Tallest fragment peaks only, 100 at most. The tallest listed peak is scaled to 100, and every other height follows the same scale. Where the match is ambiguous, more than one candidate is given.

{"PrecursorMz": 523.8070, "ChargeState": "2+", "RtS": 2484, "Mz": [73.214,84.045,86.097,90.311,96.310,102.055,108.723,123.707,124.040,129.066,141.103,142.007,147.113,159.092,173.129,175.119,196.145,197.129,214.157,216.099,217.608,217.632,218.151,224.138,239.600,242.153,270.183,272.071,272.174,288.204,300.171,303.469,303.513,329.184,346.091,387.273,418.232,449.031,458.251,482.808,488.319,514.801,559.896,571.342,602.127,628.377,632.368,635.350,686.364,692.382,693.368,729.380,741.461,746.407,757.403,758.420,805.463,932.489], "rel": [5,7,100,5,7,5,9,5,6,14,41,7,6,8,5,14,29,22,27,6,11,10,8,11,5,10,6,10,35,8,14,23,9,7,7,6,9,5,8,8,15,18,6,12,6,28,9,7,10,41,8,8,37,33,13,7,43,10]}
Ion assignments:
175.119 y1
288.204 y2
387.273 y3
488.319 y4
635.350 y5
692.382 y6
805.463 y7
242.153 b2
628.377 y6-CH4SO
741.461 y7-CH4SO
224.138 b2-H2O
214.157 a2
514.801 prec-H2O 2+
84.045 immonium Q-NH3
86.097 immonium L/I
What it could be:
* QILGM[Oxidation]TVLR - 99%
Modified residues: oxidation on M5
Elemental formula: C45H83N13O13S
Calculated mass: 1045.5954 Da
Precursor mass error: +3.9 ppm
Intensity explained: 44%
Bond coverage: 7 of 8
Order taken from the database: Q1-I2

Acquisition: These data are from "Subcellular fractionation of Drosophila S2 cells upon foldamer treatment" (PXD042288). The sample originates from Drosophila melanogaster. Recorded for this sample: material: cultured cells; medium: Schneider's Drosophila medium; time: 48 h. Proteins were cut into peptides with trypsin. The measurements used Q Exactive HF as the mass spectrometer and HCD for fragmentation.